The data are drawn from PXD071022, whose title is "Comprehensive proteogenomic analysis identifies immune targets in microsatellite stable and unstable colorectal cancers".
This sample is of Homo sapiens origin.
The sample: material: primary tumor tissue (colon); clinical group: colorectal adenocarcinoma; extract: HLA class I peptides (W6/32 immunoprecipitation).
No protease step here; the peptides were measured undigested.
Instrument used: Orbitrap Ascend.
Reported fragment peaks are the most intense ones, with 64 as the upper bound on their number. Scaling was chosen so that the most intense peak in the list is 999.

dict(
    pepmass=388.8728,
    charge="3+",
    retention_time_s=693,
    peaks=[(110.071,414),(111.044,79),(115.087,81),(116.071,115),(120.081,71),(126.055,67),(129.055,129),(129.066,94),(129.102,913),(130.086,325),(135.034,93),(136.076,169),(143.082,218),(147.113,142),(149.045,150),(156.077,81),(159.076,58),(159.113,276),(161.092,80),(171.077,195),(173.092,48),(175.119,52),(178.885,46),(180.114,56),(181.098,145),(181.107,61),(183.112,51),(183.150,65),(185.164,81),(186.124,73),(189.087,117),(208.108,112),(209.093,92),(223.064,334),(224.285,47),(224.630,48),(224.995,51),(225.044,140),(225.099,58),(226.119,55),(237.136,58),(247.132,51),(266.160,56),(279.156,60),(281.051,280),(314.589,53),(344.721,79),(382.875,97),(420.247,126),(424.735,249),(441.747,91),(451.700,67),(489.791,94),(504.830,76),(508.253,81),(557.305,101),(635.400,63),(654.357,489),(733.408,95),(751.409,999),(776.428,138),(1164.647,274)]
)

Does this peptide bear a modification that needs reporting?
No modification to report.

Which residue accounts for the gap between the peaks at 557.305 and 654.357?
It works out to 97.052, which fits proline (P) (residue mass 97.053).

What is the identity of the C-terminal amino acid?
Lysine (K).

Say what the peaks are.
mz,ion
147.113,y1
420.247,y4
557.305,y5
279.156,y5++
654.357,y6
751.409,y7
424.735,y8++
189.087,b2
129.102,y1-H2O
130.086,y1-NH3
171.077,b2-H2O
451.700,b9-NH3++
161.092,a2
508.253,int(PHSSV)
110.071,imm(H)

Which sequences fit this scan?
1. STQPPPHSSVK [secure, 99%]

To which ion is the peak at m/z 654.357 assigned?
At m/z 654.357 the ion is y6, which denotes the last 6 residues (PHSSVK), charge 1+.

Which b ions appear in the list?
b2.

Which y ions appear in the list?
y1, y4, y5, y6, y7 and y8.